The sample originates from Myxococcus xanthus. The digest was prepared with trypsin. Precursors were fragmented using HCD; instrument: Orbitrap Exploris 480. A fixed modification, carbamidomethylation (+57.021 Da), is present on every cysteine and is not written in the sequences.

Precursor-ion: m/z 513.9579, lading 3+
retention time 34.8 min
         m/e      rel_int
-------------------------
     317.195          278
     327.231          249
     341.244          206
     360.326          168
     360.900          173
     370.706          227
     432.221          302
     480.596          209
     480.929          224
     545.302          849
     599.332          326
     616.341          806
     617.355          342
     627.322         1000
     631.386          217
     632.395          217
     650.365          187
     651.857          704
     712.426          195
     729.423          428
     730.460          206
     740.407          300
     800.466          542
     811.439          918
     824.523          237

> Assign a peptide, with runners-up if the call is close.
RGEGNLLALAIDAAR (prob. 99%)

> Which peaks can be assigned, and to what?
y3 317.195 | b7++ 370.706 | y4 432.221 | y5 545.302 | y6 616.341 | b6 627.322 | y7 729.423 | b7 740.407 | y8 800.466 | b8 811.439

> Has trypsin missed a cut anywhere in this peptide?
1, namely after R1.

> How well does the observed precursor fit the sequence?
The theoretical m/z is 513.9582, which gives an error of -0.7 ppm.

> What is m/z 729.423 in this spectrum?
Peak at m/z 729.423, assigned y7: the last 7 residues (LAIDAAR), charge 1+.

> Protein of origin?
methylmalonyl-CoA mutase (BHS09_10740, A0AAE6FY10), residues 525 to 539; the same sequence is also encoded elsewhere (other genes: 1).